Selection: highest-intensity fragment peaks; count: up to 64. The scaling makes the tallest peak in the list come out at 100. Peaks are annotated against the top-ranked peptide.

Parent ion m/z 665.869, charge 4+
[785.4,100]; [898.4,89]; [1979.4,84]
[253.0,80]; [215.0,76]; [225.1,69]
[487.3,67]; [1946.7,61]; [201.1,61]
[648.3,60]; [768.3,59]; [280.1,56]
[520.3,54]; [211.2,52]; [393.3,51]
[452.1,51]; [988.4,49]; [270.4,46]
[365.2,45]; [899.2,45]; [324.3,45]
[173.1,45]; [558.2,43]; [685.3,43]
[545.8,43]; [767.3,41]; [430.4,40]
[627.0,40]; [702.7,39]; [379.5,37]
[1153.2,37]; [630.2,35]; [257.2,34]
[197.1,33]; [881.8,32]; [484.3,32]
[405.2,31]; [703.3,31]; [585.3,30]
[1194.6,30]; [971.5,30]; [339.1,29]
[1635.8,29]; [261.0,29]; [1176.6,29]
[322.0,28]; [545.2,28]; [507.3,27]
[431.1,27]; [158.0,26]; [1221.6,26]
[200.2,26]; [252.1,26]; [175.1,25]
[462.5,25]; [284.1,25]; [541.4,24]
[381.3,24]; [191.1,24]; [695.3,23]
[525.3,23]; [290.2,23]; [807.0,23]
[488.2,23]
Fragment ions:
215.0	a2
225.1	b2-H2O
393.3	b7²⁺
487.3	y4
488.2	y4 iso1
541.4	y5-NH3
558.2	y5
767.3	b7-H2O
785.4	b7
807.0	y22³⁺
881.8	y16²⁺
898.4	b8
899.2	b8 iso1
971.5	y9-NH3
988.4	y9
1221.6	b11
ID: ELAERADLPLLSHNLPADFAALRK - 0.90
Modifications: none; Share of listed intensity explained: 30%; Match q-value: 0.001; Protein: Threonine synthase (thrC, P00934); Location: 399-422; Protein's organism: Escherichia coli; Neutral mass: 2659.447 Da; Residues the ladder does not order: E1-L2, A3-D7, P9-L11, S12-L15, P16-F19, A21-K24

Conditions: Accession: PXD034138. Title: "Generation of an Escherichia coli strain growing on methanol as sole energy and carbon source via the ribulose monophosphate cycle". The sample was sourced from Escherichia coli. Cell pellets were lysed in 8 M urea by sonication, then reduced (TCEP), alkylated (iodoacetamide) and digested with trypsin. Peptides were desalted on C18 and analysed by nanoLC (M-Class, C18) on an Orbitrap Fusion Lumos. Sample conditions: material: cells. Digestion protease: trypsin. Spectrometer: Orbitrap Fusion Lumos. MS2 resolution: low (0.5 m/z tolerance).